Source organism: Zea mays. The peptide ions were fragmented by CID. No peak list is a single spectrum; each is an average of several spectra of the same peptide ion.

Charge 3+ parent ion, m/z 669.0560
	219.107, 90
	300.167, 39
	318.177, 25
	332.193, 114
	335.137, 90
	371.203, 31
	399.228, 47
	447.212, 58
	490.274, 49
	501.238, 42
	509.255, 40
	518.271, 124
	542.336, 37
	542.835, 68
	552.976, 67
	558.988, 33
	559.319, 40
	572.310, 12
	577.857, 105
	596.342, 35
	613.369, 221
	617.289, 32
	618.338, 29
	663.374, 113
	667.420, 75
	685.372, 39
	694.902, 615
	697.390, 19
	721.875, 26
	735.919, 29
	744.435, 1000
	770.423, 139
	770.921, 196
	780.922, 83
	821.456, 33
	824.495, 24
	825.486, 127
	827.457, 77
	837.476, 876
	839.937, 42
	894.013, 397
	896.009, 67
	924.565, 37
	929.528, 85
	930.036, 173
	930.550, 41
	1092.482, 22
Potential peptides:
1. FALWVYAAFLRPGKPLR, very high, 99%
Intensity explained: 75% | Backbone bonds with an ion: 9 of 16 | Stretches of unproven order: F9-R11, P12-R17
Marked peaks:
mz,ion
744.435,y13++
837.476,y14++
694.902,y12++
894.013,y15++
613.369,y11++
930.036,y16++ 13C
518.271,b4
332.193,b3
663.374,precursor-NH3+++
577.857,y10++
219.107,b2
929.528,y16++
667.420,y6
490.274,a4
399.228,LWV internal
930.550,y16++ 13C2
300.167,LW internal
542.336,y9++
596.342,y15+++
371.203,ALW internal
735.919,y13-NH3++